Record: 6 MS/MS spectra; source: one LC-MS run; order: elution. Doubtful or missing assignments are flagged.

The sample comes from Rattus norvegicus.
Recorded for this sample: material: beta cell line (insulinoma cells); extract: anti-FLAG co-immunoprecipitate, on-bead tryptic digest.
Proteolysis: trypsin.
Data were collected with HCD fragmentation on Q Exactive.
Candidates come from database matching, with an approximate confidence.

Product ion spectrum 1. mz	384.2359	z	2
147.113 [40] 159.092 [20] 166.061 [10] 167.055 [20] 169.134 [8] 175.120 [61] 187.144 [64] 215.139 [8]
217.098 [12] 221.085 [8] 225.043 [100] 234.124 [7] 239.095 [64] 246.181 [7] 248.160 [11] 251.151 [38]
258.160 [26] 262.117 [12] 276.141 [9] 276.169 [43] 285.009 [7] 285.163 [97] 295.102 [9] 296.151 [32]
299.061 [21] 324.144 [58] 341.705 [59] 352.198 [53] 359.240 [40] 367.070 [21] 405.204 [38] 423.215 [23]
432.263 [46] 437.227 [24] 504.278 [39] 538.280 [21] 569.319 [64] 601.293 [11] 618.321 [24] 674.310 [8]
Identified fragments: nothing assigned
Candidate: unidentified

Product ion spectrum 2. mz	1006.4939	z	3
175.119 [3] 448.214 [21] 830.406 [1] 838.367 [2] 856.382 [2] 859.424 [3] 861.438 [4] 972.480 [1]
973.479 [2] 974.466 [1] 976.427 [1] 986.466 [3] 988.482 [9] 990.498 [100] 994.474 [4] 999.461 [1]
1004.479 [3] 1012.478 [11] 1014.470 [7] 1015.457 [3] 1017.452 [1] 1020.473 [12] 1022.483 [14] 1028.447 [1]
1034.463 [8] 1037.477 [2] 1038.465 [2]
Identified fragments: nothing assigned
Candidate: none found

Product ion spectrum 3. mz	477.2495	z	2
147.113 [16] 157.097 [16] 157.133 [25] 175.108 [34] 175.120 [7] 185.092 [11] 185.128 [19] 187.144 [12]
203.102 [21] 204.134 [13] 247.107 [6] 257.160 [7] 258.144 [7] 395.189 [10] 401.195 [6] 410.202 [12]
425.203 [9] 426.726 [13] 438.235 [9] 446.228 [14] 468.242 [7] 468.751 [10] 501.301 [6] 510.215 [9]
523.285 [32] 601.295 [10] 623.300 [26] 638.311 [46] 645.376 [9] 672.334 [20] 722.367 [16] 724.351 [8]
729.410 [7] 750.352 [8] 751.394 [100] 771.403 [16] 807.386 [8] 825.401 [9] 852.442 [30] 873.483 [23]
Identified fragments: nothing assigned
Candidate: not identified

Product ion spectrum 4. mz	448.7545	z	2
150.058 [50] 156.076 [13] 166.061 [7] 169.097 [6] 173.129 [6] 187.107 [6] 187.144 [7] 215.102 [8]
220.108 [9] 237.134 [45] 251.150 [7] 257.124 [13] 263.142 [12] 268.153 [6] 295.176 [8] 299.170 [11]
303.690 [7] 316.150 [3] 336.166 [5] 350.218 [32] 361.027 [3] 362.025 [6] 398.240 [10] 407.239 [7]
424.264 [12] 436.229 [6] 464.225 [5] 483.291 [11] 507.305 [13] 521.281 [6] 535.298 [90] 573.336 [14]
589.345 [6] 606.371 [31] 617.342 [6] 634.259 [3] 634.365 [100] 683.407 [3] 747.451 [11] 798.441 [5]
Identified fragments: nothing assigned
Candidate: no confident match

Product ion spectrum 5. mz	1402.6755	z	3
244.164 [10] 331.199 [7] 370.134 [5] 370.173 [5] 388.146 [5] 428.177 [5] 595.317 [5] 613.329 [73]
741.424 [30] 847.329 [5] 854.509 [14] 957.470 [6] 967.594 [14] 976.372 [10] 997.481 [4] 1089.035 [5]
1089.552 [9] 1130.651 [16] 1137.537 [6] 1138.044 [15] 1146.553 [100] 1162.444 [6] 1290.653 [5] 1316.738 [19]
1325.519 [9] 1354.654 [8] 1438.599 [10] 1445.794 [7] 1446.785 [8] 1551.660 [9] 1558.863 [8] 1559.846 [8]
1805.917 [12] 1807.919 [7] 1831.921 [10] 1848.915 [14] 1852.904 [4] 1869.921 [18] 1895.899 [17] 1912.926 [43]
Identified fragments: nothing assigned
Candidate: unassigned

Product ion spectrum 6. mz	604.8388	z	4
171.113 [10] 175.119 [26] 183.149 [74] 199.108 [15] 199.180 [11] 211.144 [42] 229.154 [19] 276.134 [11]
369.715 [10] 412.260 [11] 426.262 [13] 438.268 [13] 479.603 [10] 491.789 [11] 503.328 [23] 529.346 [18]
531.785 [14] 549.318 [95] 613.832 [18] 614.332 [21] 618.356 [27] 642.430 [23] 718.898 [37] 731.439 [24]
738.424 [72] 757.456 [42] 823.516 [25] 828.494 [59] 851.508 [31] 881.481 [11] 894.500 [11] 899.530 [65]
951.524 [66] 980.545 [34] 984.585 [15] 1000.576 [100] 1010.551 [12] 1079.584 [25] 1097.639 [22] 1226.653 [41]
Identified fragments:
- 175.119: y1
- 738.424: y6
- 369.715: y6^2
- 851.508: y7
- 426.262: y7^2
- 171.113: b2
Candidate: LGLGSPFPSGSAVPGLQLPPQQLR
Probability: 60%
Close rivals: another sequence or form (40%)